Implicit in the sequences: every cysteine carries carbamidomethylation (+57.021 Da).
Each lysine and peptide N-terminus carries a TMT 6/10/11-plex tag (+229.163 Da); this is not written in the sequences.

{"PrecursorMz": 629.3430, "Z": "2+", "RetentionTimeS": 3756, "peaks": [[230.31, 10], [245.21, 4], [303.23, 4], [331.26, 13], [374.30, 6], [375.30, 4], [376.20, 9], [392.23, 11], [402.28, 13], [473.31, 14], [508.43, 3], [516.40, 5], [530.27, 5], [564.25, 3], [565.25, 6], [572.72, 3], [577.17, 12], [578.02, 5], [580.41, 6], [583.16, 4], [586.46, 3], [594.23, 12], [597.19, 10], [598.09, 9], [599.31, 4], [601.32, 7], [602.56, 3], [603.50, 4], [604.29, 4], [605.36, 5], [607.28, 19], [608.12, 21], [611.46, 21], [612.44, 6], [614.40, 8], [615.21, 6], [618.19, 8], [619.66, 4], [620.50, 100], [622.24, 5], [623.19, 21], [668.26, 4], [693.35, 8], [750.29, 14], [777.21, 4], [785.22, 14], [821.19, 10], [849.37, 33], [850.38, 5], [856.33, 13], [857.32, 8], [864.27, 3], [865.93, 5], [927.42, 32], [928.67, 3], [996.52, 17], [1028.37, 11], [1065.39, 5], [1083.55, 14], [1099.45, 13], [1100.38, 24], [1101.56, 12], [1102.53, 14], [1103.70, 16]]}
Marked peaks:
y(4) 508.43
y(5) +G 565.25
y(7) +GY 785.22
y(8) +A 856.33
y(9) +A 927.42
b(1) +T 331.26
b(2) +A 402.28
b(3) +A 473.31
b(4) +G 530.27
b(5) +Y 693.35
b(6) +G 750.29
b(7) +V 849.37
b(8) +F 996.52
b(9) +S 1083.55
y(2)-NH3 245.21
y(3)-NH3 392.23
b(9)-H2O 1065.39
a(1) 303.23
a(2) 374.30
precursor-H2O++ 620.50
b(7) 13C 850.38
y(8) 13C 857.32
Putative peptide: TAAGYGVFSR - 0.99
Elemental formula: C54[13C]4H89N14[15N]O16 | Monoisotopic mass: 1256.6716 Da | Precursor mass error: -0.1 ppm | Matched intensity: 49% | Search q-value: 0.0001 | Residues whose order the peaks leave open: none

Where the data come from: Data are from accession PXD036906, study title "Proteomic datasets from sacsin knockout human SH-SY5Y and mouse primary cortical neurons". The sample originates from Mus musculus. Digest: trypsin. Acquired with CID fragmentation. Expect fragment mass errors of up to 0.5 m/z.